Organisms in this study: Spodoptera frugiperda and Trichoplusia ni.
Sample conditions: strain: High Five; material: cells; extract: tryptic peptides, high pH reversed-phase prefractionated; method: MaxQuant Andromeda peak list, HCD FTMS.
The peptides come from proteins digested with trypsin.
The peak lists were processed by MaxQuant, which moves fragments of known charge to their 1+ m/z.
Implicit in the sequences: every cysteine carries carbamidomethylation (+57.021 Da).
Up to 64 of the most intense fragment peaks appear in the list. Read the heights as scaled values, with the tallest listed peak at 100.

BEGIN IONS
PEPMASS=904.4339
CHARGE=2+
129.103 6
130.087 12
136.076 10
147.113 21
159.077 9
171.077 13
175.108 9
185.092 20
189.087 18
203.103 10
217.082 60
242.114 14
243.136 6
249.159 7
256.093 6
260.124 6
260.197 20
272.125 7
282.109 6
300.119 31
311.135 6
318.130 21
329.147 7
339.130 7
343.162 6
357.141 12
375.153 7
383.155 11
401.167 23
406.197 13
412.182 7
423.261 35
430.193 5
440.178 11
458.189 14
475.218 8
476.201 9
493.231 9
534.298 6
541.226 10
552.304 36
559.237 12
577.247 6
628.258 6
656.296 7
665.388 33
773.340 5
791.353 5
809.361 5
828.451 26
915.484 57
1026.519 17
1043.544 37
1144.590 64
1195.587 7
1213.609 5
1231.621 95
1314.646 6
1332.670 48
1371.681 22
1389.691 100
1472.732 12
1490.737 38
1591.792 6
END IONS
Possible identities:
1) TDTTGTSTQSYLEYIK [confident, 99%]
Modifications: none | Chemical formula: C78H122N18O31 | Monoisotopic mass: 1806.8523 Da | Precursor mass error: +0.5 ppm | Matched intensity: 86% | Bonds covered: 14 of 15 | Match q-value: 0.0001 | Protein match: Methylosome protein 50-like (LOC113504424, A0A7E5WP55) | Location: 19-34 | Taxon: Trichoplusia ni | Observed mass: 1806.853 Da
Matched peaks: 147.113 y1, 260.197 y2, 423.261 y3, 552.304 y4, 665.388 y5, 828.451 y6, 915.484 y7, 1043.544 y8, 1144.590 y9, 1231.621 y10, 1332.670 y11, 1389.691 y12, 1490.737 y13, 1591.792 y14, 217.082 b2, 318.130 b3, 476.201 b5, 577.247 b6, 129.103 y1-H2O, 130.087 y1-NH3, 534.298 y4-H2O, 1026.519 y8-NH3, 1213.609 y10-H2O, 1371.681 y12-H2O, 1472.732 y13-H2O, 300.119 b3-H2O, 401.167 b4-H2O, 458.189 b5-H2O, 559.237 b6-H2O, 189.087 a2, 159.077 int. TG, 175.108 int. TT-CO, 185.092 int. TT-H2O, 203.103 int. TT, 242.114 int. TTG-H2O, 243.136 int. LE, 260.124 int. TTG, 375.153 int. DTTG, 406.197 int. YLE, 493.231 int. SYLE, 136.076 imm Y